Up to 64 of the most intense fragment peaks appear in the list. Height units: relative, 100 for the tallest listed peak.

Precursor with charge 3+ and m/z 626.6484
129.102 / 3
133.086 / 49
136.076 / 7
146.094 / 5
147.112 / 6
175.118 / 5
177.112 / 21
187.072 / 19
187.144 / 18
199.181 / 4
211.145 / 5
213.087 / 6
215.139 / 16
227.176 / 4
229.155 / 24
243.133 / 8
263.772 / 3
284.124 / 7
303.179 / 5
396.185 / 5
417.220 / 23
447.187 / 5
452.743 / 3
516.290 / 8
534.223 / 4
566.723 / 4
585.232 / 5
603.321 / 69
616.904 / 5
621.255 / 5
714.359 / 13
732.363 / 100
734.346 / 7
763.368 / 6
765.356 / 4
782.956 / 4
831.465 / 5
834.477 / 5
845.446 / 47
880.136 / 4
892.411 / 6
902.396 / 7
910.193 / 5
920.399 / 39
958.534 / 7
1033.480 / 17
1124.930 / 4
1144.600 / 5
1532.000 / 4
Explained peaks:
y1 +R 175.118
y2 +Q 303.179
y3 +N 417.220
y4 +V 516.290
y5 +S 603.321
y6 +E 732.363
y7 +L 845.446
y8 +L 958.534
y10 +GE 1144.600
b2 +PD 213.087
b3 +A 284.124
b4 +Y 447.187
b5 +S 534.223
b6 +S 621.255
b7 +L 734.346
b9 +GE 920.399
b10 +L 1033.480
y6-H2O 714.359
b9-H2O 902.396
a9 892.411
int. DA 187.072
int. LL-CO 199.181
int. EL-CO 215.139
int. LL 227.176
int. EL 243.133
Imm-Y 136.076
Candidates, best first:
* PDAYSSLGELLESVNQR [99%]
Calculated mass: 1876.9167 Da; Mass error: +3.6 ppm; Backbone bonds with an ion: 14 of 16; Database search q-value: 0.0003; From protein: A-kinase anchor protein SPHKAP (Sphkap, Q6NSW3); Residues: 630-646; Measured neutral mass: 1876.923 Da

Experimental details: The sample material stems from Mus musculus. Recorded for this sample: material: brain. Protein cleavage by trypsin. Instrument = Q Exactive.